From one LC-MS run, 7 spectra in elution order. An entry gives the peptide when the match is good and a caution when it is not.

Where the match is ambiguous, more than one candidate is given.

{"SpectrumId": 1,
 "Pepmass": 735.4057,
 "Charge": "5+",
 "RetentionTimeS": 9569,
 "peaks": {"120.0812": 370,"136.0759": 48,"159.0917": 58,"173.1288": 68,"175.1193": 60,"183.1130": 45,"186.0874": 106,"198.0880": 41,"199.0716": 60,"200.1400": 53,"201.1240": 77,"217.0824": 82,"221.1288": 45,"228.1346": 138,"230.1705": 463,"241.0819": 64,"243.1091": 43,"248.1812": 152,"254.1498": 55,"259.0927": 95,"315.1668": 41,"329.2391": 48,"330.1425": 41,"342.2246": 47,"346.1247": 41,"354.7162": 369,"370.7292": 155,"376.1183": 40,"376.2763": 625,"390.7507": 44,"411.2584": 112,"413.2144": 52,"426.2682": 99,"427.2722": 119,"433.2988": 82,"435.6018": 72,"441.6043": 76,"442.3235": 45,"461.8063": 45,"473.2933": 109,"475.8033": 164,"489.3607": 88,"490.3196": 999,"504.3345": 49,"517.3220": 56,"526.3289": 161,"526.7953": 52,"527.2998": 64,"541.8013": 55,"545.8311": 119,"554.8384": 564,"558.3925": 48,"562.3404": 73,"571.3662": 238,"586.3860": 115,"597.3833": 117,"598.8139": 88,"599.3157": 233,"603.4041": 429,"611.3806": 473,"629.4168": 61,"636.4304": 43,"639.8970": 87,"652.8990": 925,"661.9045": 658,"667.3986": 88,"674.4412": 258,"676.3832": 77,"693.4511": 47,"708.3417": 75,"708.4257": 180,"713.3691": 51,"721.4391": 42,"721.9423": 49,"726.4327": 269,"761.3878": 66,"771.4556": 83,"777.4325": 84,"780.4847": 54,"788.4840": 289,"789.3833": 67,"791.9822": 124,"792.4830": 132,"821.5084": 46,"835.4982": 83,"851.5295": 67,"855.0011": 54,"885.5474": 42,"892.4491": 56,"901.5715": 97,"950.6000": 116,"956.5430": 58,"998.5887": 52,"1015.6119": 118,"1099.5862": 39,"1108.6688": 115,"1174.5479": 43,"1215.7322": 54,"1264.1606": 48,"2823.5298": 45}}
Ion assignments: Imm-F at 120.0812, internal TV-CO at 173.1288, internal TV-H2O at 183.1130, internal GQ at 186.0874, internal SE-H2O at 199.0716, internal IN-CO at 200.1400, internal TV at 201.1240, internal SE at 217.0824, internal IN at 228.1346, tag ion at 230.1705, internal EE-H2O at 241.0819, internal GGQ at 243.1091, internal EE at 259.0927, internal SIN at 315.1668, internal SGGQ at 330.1425, b4++ at 342.2246, internal SEE at 346.1247, y1 at 376.2763, b5++ at 390.7507, internal NLNA at 413.2144, b6++ at 426.2682, y2-NH3 at 473.2933, b7++ at 475.8033, y2 at 490.3196, b8-H2O++ at 517.3220, b8++ at 526.3289, b9-H2O++ at 545.8311, b9++ at 554.8384, a3 at 558.3925, b3 at 586.3860, y3 at 603.4041, b10++ at 611.3806, b11-H2O++ at 652.8990, b11++ at 661.9045, y4 at 674.4412, b12-H2O++ at 726.4327, y5-NH3 at 771.4556, y5 at 788.4840, b13++ at 791.9822, b13++ M+1 at 792.4830, b14++ at 835.4982, b6 at 851.5295, b15-H2O++ at 855.0011, y6 at 901.5715, b7 at 950.6000, b17++ at 956.5430, y7-NH3 at 998.5887, y7 at 1015.6119, b9 at 1108.6688, y9 at 1215.7322, b23-NH3++ at 1264.1606
Likeliest peptide: (+229.16)-RTVPPAVTGITFLSGGQSEEEASINLNAINK(+229.16) selected as M+1
Estimated confidence: near certain
Other possibilities: nothing close

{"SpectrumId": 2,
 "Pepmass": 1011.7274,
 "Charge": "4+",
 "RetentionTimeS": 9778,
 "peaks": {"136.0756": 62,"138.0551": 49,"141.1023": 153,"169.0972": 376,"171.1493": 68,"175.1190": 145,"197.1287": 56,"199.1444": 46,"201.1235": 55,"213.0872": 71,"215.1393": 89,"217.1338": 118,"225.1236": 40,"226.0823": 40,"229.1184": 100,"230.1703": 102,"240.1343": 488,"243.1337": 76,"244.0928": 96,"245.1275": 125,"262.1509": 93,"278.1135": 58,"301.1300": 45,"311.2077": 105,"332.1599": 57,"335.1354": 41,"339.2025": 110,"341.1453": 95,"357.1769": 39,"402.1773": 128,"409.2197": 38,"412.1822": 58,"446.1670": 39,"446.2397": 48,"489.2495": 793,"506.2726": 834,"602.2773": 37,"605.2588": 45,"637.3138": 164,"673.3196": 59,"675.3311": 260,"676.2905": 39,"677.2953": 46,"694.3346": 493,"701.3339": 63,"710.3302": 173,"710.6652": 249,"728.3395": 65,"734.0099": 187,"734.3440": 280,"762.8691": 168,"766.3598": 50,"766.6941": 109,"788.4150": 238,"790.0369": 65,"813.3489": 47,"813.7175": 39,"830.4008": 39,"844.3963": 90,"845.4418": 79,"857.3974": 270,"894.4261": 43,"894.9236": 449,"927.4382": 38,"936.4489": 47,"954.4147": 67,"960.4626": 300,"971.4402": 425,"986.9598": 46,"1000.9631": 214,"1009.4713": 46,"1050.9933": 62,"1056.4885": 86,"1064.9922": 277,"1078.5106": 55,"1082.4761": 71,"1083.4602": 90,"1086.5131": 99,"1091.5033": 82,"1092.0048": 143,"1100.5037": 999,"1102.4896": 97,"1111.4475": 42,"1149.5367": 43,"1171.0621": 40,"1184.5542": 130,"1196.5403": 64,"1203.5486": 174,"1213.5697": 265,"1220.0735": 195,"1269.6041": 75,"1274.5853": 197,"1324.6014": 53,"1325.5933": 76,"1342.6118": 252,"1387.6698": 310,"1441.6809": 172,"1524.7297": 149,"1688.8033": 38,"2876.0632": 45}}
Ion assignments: Imm-Y at 136.0756, internal AP-CO at 141.1023, internal AP at 169.0972, internal VV-CO at 171.1493, y1 at 175.1190, internal VV at 199.1444, internal VE-CO at 201.1235, internal EL-CO at 215.1393, internal EL-H2O at 225.1236, internal VE at 229.1184, tag ion at 230.1703, internal APA at 240.1343, internal EL at 243.1337, internal DQ at 244.0928, y2-NH3 at 245.1275, y2 at 262.1509, internal NY at 278.1135, internal HY at 301.1300, internal PFS at 332.1599, internal NYG at 335.1354, internal PAAV at 339.2025, internal LEN at 357.1769, y3 at 409.2197, b3 at 489.2495, y4 at 506.2726, y5 at 637.3138, b4 at 675.3311, y6 at 694.3346, b12++ at 762.8691, b5 at 788.4150, b13++ at 844.3963, b6 at 845.4418, y7 at 857.3974, y8-NH3 at 954.4147, b7 at 960.4626, y8 at 971.4402, y9-H2O at 1082.4761, y9-NH3 at 1083.4602, y10-NH3 at 1196.5403, b9 at 1203.5486, y10 at 1213.5697, b10 at 1274.5853, y11-H2O at 1324.6014, y11-NH3 at 1325.5933, y11 at 1342.6118, b11 at 1387.6698, y12 at 1441.6809, b12 at 1524.7297
Likeliest peptide: (+229.16)-GSDWLGDQDAIHYM(+15.99)TEQAPAAVVELENYGMPFSR selected as M+1
Estimated confidence: very likely
Other possibilities: (+229.16)-GSDWLGDQDAIHYMTEQAP(+15.99)AAVVELENYGMPFSR selected as M+1, long shot
Localization is not certain.

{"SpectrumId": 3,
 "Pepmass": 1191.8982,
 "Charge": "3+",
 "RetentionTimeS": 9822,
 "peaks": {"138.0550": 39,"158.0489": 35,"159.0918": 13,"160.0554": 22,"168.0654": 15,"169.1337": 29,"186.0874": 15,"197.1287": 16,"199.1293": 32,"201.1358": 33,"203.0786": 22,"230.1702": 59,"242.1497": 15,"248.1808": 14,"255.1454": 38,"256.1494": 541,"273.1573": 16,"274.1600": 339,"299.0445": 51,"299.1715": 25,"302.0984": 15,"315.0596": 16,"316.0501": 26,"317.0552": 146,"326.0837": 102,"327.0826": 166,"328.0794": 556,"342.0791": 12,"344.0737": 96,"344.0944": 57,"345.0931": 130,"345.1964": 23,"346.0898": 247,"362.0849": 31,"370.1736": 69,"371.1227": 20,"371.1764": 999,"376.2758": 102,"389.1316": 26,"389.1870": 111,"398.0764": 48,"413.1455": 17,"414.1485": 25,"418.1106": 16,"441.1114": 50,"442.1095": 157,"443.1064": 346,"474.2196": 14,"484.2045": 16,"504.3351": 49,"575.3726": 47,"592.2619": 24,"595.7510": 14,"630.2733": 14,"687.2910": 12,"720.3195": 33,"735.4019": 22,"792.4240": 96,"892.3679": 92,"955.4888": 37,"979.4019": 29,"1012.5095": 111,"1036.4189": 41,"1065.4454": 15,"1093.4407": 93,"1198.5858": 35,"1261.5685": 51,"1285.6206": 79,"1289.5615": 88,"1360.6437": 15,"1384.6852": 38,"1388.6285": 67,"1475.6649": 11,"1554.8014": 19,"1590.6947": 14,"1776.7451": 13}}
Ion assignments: Imm-W at 159.0918, tag ion at 230.1702, b1 at 345.1964, y1 at 376.2758, y2 at 504.3351, y3 at 575.3726, b3 at 592.2619, b4 at 720.3195, y4 at 735.4019, y5 at 792.4240, b6 at 892.3679, y6 at 955.4888, b7 at 979.4019, y7 at 1012.5095, b8 at 1036.4189, a9 at 1065.4454, b9 at 1093.4407, y8 at 1198.5858, a11 at 1261.5685, y9 at 1285.6206, b11 at 1289.5615, a12 at 1360.6437, y10 at 1384.6852, b12 at 1388.6285, b13 at 1475.6649, y12 at 1554.8014, b14 at 1590.6947, b16 at 1776.7451
Likeliest peptide: (+229.16)-DSC(+57.02)QGDSGGPVVSN(+0.98)GELQGIVSWGYGC(+57.02)AQK(+229.16) selected as M+2
Estimated confidence: very likely
Other possibilities: nothing close

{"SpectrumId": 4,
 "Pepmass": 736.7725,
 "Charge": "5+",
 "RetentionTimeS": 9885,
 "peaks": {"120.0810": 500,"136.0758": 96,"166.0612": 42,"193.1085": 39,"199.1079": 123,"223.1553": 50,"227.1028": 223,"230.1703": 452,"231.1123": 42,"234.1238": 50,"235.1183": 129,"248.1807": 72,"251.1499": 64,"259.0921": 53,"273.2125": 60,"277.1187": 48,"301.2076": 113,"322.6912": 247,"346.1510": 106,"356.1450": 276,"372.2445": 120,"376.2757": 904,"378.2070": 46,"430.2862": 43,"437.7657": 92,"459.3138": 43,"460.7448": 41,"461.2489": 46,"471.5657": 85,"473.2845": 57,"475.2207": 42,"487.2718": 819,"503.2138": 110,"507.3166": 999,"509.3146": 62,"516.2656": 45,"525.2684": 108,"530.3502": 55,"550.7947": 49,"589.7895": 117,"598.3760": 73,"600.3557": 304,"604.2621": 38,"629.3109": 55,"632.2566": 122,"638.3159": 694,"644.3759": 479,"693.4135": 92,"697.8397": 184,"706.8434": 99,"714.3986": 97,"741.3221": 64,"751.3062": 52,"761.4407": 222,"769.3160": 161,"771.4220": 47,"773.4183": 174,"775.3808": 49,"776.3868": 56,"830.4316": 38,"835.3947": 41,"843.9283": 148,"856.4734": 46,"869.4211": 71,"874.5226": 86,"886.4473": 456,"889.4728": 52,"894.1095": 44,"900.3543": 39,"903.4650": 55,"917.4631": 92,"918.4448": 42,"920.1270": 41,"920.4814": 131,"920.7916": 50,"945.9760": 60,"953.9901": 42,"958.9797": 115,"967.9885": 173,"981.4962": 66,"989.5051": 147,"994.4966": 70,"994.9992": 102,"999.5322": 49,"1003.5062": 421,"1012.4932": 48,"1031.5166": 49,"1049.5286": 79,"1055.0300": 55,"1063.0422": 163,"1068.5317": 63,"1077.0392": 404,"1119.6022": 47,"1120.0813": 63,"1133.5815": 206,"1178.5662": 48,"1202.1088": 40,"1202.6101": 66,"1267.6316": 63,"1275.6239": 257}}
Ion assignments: Imm-F at 120.0810, internal PE-CO at 199.1079, internal LH-CO at 223.1553, internal PE at 227.1028, tag ion at 230.1703, internal HP at 235.1183, internal LH at 251.1499, internal EE at 259.0921, a1 at 273.2125, internal EF at 277.1187, b1 at 301.2076, y3++ at 322.6912, internal PEE at 356.1450, b2 at 372.2445, y1 at 376.2757, y4-H2O++ at 378.2070, y5++ at 460.7448, y5++ M+1 at 461.2489, y9+++ at 471.5657, b3 at 487.2718, internal PEEF at 503.2138, y2 at 507.3166, y6-H2O++ at 516.2656, y6++ at 525.2684, y7++ at 589.7895, b4 at 600.3557, y8-H2O++ at 629.3109, internal PEEFE at 632.2566, y8++ at 638.3159, y3 at 644.3759, y9-H2O++ at 697.8397, y9++ at 706.8434, b5 at 714.3986, internal PEEFEH at 769.3160, b6 at 771.4220, y4 at 773.4183, b14++ at 843.9283, b7-NH3 at 869.4211, b7 at 886.4473, y5-NH3 at 903.4650, b15++ at 917.4631, b23+++ at 920.1270, y5 at 920.4814, b16-H2O++ at 958.9797, b16++ at 967.9885, b17-H2O++ at 994.4966, b17-NH3++ at 994.9992, b8 at 999.5322, b17++ at 1003.5062, y6-H2O at 1031.5166, y6 at 1049.5286, b18-NH3++ at 1068.5317, b18++ at 1077.0392, b19++ at 1133.5815, y7 at 1178.5662, b20++ at 1202.1088, b20++ M+1 at 1202.6101, y8 at 1275.6239
Likeliest peptide: (+229.16)-AADLNGDLTATREEFTAFLHPEEFEHMK(+229.16) selected as M+2
Estimated confidence: near certain
Other possibilities: nothing close

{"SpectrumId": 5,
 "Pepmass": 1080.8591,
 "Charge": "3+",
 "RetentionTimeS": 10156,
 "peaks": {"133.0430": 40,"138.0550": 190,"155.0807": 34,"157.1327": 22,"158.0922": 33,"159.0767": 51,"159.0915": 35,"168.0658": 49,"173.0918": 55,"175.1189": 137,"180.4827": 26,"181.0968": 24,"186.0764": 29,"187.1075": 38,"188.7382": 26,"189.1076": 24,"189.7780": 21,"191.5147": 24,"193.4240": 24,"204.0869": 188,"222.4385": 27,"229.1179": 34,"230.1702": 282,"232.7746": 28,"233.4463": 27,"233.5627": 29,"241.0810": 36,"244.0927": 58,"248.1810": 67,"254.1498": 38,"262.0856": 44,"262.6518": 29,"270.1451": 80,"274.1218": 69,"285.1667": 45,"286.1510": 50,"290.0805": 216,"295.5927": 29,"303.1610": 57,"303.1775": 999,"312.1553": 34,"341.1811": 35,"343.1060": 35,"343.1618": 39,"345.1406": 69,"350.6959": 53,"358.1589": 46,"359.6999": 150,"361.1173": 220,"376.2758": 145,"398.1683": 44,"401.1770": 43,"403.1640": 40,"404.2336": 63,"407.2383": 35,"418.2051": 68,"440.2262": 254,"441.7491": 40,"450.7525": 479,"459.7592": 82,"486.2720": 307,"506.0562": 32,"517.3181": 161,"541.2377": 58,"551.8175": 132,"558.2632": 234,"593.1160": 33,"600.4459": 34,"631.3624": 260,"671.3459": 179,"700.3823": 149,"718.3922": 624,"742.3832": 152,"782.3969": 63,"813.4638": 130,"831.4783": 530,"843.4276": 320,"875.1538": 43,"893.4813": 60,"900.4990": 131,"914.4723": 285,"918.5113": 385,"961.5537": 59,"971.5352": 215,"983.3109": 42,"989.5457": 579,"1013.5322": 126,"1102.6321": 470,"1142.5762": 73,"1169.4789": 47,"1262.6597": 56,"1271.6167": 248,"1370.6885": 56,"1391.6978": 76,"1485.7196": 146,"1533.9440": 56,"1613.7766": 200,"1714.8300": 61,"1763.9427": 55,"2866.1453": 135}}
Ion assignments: Imm-C(cam) at 133.0430, internal AT-H2O at 155.0807, y1-NH3 at 158.0922, internal SA at 159.0767, internal AT at 173.0918, y1 at 175.1189, internal VE at 229.1179, tag ion at 230.1702, internal DQ at 244.0927, internal C(+57.02)E-CO at 262.0856, y4-H2O++ at 274.1218, y2-H2O at 285.1667, y2-NH3 at 286.1510, internal C(+57.02)E at 290.0805, y2 at 303.1775, internal C(+57.02)EA-H2O at 343.1060, internal GADV at 343.1618, internal TGAD at 345.1406, internal VEE at 358.1589, internal C(+57.02)EA at 361.1173, y3-NH3 at 401.1770, internal LC(+57.02)E at 403.1640, b2 at 404.2336, y3 at 418.2051, b3 at 517.3181, y5-CH4SO at 558.2632, b4 at 631.3624, y6-CH4SO at 671.3459, b5-H2O at 700.3823, b5 at 718.3922, y7-CH4SO at 742.3832, b6-H2O at 813.4638, b6 at 831.4783, y8-CH4SO at 843.4276, b7-H2O at 900.4990, y9-CH4SO at 914.4723, b7 at 918.5113, a8 at 961.5537, b8-H2O at 971.5352, b8 at 989.5457, y10-CH4SO at 1013.5322, b9 at 1102.6321, y11-CH4SO at 1142.5762, b10 at 1262.6597, y12-CH4SO at 1271.6167, y13-CH4SO at 1370.6885, b11 at 1391.6978, y14-CH4SO at 1485.7196, y16-CH4SO at 1613.7766, y17-CH4SO at 1714.8300
Likeliest peptide: (+229.16)-SSINSISALC(+57.02)EATGADVEEVATAIGM(+15.99)DQR
Estimated confidence: very likely
Other possibilities: nothing close

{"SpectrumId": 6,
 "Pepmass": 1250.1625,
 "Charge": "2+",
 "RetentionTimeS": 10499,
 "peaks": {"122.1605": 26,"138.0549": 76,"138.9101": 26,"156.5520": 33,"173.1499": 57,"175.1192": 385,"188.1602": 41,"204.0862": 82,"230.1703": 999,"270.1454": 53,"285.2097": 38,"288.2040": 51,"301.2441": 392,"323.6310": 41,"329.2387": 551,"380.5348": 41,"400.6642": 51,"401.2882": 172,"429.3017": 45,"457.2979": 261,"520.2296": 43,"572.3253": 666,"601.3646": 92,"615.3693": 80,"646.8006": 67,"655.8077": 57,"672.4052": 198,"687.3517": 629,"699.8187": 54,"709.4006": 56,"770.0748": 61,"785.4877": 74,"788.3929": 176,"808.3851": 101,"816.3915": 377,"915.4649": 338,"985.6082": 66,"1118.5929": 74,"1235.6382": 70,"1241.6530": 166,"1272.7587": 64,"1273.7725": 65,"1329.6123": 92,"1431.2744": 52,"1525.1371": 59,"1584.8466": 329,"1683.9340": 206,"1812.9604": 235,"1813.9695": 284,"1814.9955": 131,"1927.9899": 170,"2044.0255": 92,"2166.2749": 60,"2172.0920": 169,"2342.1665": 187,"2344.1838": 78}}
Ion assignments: y1 at 175.1192, tag ion at 230.1703, y2 at 288.2040, a1 at 301.2441, b1 at 329.2387, y3 at 401.2882, a2 at 429.3017, b2 at 457.2979, b3 at 572.3253, y5 at 601.3646, y6 at 672.4052, b4 at 687.3517, y7 at 785.4877, b5 at 816.3915, b6 at 915.4649, y9 at 985.6082, parent-NH3++ at 1241.6530, y12 at 1272.7587, y12 M+1 at 1273.7725, y16 at 1584.8466, y17 at 1683.9340, y18 at 1812.9604, y18 M+1 at 1813.9695, y19 at 1927.9899
Likeliest peptide: (+229.16)-VQDDEVGD(-18.01)GTTSVTVLAAELLR
Estimated confidence: toss-up
Other possibilities: (+229.16)-VQDDEVGDGT(-18.01)TSVTVLAAELLR, long shot; (+229.16)-VQDDEVGDGTTS(-18.01)VTVLAAELLR, long shot
Localization is not certain.

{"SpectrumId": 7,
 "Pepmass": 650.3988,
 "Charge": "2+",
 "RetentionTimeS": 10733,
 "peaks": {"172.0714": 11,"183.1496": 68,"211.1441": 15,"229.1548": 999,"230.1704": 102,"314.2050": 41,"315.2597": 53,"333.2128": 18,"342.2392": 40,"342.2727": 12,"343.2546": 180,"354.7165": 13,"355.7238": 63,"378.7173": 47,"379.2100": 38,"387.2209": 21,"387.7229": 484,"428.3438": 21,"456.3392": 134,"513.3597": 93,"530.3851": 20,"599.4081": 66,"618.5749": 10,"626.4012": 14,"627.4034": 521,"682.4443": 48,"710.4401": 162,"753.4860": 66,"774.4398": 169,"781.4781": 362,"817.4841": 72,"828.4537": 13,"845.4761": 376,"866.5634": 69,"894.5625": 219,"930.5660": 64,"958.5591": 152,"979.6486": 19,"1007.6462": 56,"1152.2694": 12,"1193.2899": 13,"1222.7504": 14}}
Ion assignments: internal GN at 172.0714, y2-H2O at 211.1441, y2 at 229.1548, tag ion at 230.1704, a1 at 315.2597, y3 at 342.2392, b1 at 343.2546, a2 at 428.3438, b2 at 456.3392, b3 at 513.3597, a4 at 599.4081, b4 at 627.4034, b5-CH4SO at 710.4401, b5 at 774.4398, b6-CH4SO at 781.4781, a6 at 817.4841, b6-NH3 at 828.4537, b6 at 845.4761, b7-CH4SO at 894.5625, a7 at 930.5660, b7 at 958.5591, b8-CH4SO at 1007.6462
Likeliest peptide: (+229.16)-LIGNM(+15.99)ALLPI
Estimated confidence: near certain
Other possibilities: nothing close

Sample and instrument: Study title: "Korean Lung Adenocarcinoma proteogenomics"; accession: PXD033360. Organism of origin: Homo sapiens. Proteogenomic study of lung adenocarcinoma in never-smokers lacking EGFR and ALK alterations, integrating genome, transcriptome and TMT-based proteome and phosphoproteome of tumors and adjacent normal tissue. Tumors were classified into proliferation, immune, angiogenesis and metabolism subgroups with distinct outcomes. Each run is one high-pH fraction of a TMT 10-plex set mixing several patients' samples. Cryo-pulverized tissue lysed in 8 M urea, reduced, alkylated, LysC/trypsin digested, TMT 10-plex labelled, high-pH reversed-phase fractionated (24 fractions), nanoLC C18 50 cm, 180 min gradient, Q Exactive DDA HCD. Recorded for this sample: material: lung tissue; clinical group: never-smoker lung adenocarcinoma without EGFR or ALK alteration; extract: tryptic peptides, high-pH reversed-phase fraction, global proteome; fraction: 5. The digest was prepared with trypsin. For these measurements the instrument was Q Exactive and fragmentation was done by HCD.